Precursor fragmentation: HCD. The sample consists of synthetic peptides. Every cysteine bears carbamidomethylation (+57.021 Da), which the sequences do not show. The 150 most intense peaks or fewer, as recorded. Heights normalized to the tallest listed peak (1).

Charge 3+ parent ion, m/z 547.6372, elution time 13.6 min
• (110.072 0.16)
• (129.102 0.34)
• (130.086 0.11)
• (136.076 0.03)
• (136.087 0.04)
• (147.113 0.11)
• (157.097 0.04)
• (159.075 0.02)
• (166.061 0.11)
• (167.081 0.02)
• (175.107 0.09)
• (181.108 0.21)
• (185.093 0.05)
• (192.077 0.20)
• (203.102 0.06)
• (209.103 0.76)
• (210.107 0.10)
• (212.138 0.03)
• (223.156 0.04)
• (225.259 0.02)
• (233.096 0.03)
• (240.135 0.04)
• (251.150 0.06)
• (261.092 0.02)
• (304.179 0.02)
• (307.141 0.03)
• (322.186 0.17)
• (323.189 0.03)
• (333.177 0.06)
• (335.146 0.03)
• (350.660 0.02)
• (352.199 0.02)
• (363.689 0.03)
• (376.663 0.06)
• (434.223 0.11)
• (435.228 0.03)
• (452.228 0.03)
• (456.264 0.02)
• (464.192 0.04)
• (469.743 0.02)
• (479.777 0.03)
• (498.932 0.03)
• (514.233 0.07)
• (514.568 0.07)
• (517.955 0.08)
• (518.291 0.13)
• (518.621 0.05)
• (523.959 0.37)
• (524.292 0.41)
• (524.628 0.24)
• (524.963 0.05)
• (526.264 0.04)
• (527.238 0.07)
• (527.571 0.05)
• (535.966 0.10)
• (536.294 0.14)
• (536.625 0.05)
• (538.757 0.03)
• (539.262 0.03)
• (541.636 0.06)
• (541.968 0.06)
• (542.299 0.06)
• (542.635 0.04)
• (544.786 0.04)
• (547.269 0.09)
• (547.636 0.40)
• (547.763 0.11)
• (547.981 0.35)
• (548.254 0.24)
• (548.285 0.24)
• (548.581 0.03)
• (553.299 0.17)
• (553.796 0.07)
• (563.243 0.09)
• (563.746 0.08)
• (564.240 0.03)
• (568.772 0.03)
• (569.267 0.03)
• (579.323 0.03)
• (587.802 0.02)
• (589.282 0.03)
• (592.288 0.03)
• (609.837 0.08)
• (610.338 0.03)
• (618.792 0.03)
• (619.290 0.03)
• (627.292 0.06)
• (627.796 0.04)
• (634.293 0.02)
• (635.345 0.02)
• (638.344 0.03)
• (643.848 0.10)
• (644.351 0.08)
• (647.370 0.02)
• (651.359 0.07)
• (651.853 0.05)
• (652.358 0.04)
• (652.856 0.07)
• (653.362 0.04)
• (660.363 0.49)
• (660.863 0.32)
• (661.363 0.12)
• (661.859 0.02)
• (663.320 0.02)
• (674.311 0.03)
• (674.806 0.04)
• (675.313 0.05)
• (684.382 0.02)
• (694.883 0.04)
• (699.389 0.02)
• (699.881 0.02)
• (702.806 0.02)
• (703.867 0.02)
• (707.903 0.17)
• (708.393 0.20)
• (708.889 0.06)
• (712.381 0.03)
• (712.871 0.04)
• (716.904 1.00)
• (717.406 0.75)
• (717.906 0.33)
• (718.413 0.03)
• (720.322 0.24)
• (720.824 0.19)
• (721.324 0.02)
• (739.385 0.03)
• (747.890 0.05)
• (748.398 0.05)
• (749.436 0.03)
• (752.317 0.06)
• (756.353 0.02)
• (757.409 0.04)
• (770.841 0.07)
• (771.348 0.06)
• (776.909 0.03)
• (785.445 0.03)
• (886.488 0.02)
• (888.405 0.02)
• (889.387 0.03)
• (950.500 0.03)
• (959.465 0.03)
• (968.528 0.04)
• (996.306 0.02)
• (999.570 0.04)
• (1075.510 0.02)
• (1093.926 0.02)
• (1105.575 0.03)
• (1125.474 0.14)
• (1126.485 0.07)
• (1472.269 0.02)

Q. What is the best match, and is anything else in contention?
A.
1. AHLTIHQRIHTGEK, probability 99%

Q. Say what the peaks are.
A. 147.113 = y(1), 333.177 = y(3), 434.223 = y(4), 968.528 = y(8), 1105.575 = y(9), 553.299 = y(9)^2+, 609.837 = y(10)^2+, 660.363 = y(11)^2+, 716.904 = y(12)^2+, 523.959 = y(13)^3+, 209.103 = b(2), 322.186 = b(3), 129.102 = y(1)-18, 130.086 = y(1)-17, 544.786 = y(9)-17^2+, 651.359 = y(11)-18^2+, 651.853 = y(11)-17^2+, 707.903 = y(12)-18^2+, 708.393 = y(12)-17^2+, 304.179 = b(3)-18, 739.385 = b(13)-17^2+, 181.108 = a(2), 541.636 = precursor-18^3+, 541.968 = precursor-17^3+, 547.636 = precursor^3+, 159.075 = internal-TG, 223.156 = internal-HL-28, 251.150 = internal-HL, 352.199 = internal-HLT, 110.072 = immonium H, 210.107 = b(2) M+1, 323.189 = b(3) M+1, 435.228 = y(4) M+1, 524.292 = y(13)^3+ M+1, 524.628 = y(13)^3+ M+2, 524.963 = y(13)^3+ M+3, 542.299 = precursor-17^3+ M+1, 542.635 = precursor-17^3+ M+2, 553.796 = y(9)^2+ M+1, 610.338 = y(10)^2+ M+1, 652.358 = y(11)-17^2+ M+1, 660.863 = y(11)^2+ M+1, 661.363 = y(11)^2+ M+2, 661.859 = y(11)^2+ M+3, 708.889 = y(12)-17^2+ M+1, 717.406 = y(12)^2+ M+1, 717.906 = y(12)^2+ M+2, 718.413 = y(12)^2+ M+3